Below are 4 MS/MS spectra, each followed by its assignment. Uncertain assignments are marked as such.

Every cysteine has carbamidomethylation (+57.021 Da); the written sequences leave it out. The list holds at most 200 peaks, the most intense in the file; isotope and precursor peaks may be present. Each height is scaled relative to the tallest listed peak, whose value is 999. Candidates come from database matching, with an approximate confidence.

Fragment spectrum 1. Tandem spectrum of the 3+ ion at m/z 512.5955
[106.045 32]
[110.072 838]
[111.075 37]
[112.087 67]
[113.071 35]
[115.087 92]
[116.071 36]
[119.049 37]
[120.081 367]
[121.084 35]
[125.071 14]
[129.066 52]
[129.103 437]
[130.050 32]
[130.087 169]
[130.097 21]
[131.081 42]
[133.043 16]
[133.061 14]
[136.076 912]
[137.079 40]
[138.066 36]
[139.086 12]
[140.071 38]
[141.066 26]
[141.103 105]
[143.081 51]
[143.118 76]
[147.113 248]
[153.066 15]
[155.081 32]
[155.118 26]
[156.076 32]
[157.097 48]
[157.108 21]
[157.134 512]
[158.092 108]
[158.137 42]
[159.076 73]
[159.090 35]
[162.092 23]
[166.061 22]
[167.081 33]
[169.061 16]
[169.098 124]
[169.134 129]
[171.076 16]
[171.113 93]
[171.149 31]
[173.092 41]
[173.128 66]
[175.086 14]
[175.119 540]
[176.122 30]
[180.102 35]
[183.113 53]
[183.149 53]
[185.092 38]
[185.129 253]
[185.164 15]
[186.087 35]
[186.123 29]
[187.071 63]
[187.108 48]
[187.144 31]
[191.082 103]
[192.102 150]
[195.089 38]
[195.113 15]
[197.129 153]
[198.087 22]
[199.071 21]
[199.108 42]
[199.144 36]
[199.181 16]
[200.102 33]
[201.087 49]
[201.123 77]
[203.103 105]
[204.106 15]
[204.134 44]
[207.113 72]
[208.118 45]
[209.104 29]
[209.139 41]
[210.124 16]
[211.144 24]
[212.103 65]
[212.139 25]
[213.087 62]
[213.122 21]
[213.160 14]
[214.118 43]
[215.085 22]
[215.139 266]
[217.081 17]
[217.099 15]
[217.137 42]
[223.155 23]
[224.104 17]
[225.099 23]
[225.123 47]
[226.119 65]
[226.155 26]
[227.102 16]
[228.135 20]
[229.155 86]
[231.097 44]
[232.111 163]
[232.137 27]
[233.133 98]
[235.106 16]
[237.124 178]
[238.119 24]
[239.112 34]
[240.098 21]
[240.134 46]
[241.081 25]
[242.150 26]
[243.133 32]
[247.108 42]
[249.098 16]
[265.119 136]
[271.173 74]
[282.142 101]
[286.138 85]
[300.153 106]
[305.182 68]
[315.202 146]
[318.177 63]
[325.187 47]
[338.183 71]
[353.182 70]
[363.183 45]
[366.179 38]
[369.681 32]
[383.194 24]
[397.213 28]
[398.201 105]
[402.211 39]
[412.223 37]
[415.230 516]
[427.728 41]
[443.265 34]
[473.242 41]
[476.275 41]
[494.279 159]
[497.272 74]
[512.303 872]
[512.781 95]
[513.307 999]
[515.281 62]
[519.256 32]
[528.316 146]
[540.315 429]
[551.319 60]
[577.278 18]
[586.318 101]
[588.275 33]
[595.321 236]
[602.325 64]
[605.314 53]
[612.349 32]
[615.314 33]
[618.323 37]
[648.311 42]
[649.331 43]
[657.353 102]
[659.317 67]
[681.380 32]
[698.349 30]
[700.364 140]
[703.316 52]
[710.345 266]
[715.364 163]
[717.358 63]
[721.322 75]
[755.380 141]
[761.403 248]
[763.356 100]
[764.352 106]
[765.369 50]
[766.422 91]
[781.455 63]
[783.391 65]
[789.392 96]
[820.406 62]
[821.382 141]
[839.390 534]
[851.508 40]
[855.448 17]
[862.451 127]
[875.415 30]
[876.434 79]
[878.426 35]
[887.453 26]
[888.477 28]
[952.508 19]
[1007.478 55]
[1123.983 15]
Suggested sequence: KVGETAEYELPNGK picked at isotope +1 (confidence 0.99)
Formula: C67H107N17O24 | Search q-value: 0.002 | Protein: Transcription elongation factor GreA (greA, A0ABY3Z1D4) | Protein positions: 138-151
Ion assignments: 129.103 is y1-H2O+; 130.087 is y1-NH3+; 136.076 is immonium Y; 137.079 is immonium Y isotope; 147.113 is y1+; 186.123 is y2-H2O+; 187.108 is y2-NH3+; 199.108 is b4-NH3++; 204.134 is y2+; 211.144 is b2-NH3+; 286.138 is VGE internal; 318.177 is y3+; 325.187 is LPN internal; 397.213 is b4-NH3+; 398.201 is y4-NH3+; 415.230 is y4+; 497.272 is b5-H2O+; 515.281 is b5+; 528.316 is y5+; 586.318 is b6+; 657.353 is y6+; 698.349 is b7-NH3+; 715.364 is b7+; 820.406 is y7+; 878.426 is b8+; 1007.478 is b9+

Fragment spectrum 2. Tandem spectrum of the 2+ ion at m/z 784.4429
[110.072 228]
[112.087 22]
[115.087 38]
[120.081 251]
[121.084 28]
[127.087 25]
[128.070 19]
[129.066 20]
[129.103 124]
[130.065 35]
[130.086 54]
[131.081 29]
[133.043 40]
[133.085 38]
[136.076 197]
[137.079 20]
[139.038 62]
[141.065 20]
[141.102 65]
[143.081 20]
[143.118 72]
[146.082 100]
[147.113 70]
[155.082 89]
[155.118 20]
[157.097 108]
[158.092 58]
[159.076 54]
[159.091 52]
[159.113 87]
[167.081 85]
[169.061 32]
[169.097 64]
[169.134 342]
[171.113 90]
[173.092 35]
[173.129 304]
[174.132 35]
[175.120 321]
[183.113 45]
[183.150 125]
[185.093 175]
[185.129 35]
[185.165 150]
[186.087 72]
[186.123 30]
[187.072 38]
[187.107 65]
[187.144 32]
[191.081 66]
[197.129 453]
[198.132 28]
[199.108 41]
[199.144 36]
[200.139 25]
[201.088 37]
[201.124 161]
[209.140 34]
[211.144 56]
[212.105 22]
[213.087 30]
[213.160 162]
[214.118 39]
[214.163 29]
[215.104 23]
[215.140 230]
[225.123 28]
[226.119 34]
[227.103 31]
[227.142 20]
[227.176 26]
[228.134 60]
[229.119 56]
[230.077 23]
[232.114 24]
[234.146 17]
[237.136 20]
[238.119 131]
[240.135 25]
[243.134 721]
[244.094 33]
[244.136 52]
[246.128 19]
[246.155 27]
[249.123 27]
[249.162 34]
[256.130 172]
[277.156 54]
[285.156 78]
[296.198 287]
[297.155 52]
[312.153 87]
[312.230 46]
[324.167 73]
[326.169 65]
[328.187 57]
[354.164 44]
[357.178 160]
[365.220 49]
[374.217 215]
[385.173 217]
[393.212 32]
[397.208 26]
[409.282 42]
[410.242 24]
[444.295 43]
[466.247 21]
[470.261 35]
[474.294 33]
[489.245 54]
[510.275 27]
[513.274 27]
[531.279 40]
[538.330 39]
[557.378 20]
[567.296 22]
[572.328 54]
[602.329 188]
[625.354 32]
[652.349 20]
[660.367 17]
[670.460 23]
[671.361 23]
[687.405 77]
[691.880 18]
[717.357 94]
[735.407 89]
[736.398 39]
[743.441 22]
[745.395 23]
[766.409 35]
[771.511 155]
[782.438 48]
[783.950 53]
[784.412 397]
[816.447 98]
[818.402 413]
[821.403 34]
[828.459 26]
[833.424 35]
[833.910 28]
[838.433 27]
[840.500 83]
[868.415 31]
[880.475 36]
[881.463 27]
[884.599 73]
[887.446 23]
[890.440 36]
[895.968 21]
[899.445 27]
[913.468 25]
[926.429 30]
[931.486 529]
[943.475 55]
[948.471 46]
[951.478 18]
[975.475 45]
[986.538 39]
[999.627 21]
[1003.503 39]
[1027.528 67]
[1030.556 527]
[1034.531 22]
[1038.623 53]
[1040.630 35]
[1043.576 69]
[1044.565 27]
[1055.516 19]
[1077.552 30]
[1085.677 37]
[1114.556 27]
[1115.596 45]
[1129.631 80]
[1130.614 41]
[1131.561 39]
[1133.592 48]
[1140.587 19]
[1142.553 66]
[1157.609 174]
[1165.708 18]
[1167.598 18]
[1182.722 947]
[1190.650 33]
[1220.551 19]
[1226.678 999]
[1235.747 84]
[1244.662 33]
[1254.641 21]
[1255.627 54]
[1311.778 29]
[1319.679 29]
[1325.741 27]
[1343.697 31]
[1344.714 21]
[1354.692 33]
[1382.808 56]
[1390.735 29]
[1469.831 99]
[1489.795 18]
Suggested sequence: LEVPVVLTDIDQAR (confidence 0.90)
Formula: C69H118N18O23 | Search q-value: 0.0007 | Protein: Fatty acid oxidation complex subunit alpha (fadJ2, A0ABY3YXY3) | Protein positions: 360-373
Ion assignments: 112.087 is immonium R-NH3; 158.092 is y1-NH3+; 175.120 is y1+; 215.140 is a2+; 225.123 is b2-H2O+; 243.134 is b2+; 244.136 is b2+ isotope; 246.155 is y2+; 296.198 is VPV internal; 312.230 is VVL internal; 357.178 is IDQ internal; 374.217 is y3+; 409.282 is PVVL internal; 466.247 is y8++; 489.245 is y4+; 538.330 is b5+; 602.329 is y5+; 625.354 is PVVLTD internal; 717.357 is y6+; 818.402 is y7+; 913.468 is y8-H2O+; 931.486 is y8+; 1030.556 is y9+; 1129.631 is y10+; 1226.678 is y11+; 1325.741 is y12+

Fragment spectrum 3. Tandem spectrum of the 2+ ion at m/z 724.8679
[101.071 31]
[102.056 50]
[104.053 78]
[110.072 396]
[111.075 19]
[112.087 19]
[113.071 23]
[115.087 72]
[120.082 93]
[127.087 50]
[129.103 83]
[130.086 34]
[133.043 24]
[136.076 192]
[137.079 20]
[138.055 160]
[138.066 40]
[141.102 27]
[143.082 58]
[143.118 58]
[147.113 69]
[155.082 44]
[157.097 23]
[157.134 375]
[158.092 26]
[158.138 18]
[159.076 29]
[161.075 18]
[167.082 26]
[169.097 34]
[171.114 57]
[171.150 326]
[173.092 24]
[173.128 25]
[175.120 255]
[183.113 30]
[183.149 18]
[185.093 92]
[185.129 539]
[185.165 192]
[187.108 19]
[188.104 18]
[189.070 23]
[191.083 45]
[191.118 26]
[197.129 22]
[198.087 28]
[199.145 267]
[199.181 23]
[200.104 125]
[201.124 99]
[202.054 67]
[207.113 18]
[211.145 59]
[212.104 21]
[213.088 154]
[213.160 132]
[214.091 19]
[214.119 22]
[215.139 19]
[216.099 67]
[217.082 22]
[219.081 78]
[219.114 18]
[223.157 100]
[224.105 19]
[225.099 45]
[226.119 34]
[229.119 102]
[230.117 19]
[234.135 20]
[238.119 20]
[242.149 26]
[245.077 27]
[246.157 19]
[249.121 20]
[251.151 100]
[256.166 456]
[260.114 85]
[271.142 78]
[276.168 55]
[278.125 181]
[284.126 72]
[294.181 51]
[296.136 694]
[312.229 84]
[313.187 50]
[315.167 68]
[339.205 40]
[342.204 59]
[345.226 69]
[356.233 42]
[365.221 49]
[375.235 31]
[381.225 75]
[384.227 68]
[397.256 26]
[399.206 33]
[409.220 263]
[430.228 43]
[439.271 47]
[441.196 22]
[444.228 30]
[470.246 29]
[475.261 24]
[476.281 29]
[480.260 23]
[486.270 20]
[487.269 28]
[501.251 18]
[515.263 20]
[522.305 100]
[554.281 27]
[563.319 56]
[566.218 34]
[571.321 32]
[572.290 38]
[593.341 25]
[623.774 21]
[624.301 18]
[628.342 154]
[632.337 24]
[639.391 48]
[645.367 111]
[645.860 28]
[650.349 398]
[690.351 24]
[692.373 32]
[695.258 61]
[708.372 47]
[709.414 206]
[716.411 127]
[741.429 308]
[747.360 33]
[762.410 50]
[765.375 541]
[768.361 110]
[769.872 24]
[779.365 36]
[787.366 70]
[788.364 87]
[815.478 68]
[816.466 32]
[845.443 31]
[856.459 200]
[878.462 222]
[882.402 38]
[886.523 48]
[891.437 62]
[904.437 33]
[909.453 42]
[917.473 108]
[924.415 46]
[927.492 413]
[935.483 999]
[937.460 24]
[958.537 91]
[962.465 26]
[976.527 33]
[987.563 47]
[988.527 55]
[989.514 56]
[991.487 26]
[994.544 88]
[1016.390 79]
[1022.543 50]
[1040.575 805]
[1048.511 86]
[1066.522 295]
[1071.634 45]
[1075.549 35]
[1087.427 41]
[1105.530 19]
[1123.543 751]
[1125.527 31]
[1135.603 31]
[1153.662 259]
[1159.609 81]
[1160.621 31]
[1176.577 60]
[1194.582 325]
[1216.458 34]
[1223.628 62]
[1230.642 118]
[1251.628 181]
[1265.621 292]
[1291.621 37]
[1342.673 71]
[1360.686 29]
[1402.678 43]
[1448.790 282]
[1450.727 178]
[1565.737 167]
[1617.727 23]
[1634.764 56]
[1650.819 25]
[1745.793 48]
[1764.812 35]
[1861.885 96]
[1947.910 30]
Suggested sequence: AM(ox)AGDTAVAGLSAAAR (confidence 0.80)
Ion assignments: 104.053 is immonium M; 112.087 is immonium R-NH3; 155.082 is b2-CH4SO+; 158.092 is y1-NH3+; 175.120 is y1+; 191.083 is a2+; 219.081 is b2+; 226.119 is b3-CH4SO+; 246.157 is y2+; 475.261 is y5+; 571.321 is y6-NH3+; 628.342 is y7-NH3+; 645.367 is y7+; 716.411 is y8+; 815.478 is y9+; 886.523 is y10+; 987.563 is y11+; 1159.609 is y13+; 1160.621 is y13+ isotope; 1230.642 is y14+

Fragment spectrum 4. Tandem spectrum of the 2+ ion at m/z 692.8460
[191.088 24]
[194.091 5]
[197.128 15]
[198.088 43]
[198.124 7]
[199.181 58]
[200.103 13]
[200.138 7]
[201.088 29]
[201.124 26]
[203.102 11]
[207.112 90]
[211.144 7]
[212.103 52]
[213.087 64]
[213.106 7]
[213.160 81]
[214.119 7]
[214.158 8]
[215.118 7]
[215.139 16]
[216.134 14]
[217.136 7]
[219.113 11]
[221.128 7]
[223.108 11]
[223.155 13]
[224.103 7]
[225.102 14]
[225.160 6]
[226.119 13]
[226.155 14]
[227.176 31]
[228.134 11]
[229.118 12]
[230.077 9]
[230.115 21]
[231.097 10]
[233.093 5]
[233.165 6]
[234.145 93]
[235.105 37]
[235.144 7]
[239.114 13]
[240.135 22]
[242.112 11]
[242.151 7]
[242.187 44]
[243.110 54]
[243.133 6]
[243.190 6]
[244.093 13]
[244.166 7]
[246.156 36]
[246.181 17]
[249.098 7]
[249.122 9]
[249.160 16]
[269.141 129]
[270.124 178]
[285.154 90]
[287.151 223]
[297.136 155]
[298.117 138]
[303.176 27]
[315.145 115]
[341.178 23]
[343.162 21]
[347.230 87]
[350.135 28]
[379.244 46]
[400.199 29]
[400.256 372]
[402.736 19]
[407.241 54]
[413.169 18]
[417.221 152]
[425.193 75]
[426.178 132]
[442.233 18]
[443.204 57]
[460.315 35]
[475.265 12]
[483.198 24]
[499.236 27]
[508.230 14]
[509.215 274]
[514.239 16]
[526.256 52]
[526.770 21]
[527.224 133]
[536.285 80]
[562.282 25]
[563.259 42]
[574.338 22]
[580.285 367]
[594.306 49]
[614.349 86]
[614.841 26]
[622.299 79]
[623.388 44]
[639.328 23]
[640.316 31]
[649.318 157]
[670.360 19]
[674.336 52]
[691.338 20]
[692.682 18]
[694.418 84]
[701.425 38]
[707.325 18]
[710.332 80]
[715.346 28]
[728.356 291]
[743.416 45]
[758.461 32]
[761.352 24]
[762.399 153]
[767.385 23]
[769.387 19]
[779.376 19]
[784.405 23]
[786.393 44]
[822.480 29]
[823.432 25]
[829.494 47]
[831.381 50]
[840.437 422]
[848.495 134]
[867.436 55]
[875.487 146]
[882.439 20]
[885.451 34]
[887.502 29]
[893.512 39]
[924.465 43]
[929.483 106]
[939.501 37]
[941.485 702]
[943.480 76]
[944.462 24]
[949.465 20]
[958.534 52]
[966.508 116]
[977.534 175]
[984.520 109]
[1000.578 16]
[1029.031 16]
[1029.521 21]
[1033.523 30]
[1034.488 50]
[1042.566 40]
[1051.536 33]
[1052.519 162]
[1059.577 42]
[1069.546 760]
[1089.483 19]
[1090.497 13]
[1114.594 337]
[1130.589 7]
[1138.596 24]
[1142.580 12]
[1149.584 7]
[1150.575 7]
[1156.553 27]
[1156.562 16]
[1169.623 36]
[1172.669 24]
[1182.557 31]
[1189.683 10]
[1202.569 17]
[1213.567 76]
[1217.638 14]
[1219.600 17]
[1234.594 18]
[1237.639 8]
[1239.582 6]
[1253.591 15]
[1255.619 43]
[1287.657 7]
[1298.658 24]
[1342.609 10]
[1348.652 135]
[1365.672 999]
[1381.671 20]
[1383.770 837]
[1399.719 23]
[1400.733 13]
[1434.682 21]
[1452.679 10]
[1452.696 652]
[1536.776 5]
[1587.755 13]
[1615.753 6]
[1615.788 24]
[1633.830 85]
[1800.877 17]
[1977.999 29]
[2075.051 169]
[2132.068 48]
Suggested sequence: QWQTLFYNQR picked at isotope +1 (confidence 0.99)
Formula: C64H90N18O17 | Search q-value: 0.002 | Protein: Acetolactate synthase (ilvB2, A0ABY3YXL5) | Protein positions: 508-517
Ion assignments: 287.151 is a2+; 297.136 is b2-H2O+; 298.117 is b2-NH3+; 303.176 is y2+; 315.145 is b2+; 400.199 is y3-NH3+; 417.221 is y3+; 425.193 is b3-H2O+; 426.178 is b3-NH3+; 443.204 is b3+; 527.224 is b4-NH3+; 563.259 is y4-NH3+; 580.285 is y4+; 639.328 is b5-H2O+; 640.316 is b5-NH3+; 710.332 is y5-NH3+; 786.393 is b6-H2O+; 840.437 is y6+; 924.465 is y7-NH3+; 941.485 is y7+; 949.465 is b7-H2O+; 1051.536 is y8-H2O+; 1052.519 is y8-NH3+; 1069.546 is y8+; 1255.619 is y9+

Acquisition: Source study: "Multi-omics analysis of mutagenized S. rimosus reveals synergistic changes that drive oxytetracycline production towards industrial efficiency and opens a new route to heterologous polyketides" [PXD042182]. Sample source (organism): Streptomyces rimosus subsp. rimosus. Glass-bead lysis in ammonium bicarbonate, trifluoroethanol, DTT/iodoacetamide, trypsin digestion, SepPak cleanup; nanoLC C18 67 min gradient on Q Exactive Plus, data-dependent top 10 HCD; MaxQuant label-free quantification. The protease used was trypsin. Note that fragments of known charge are reported as if singly charged.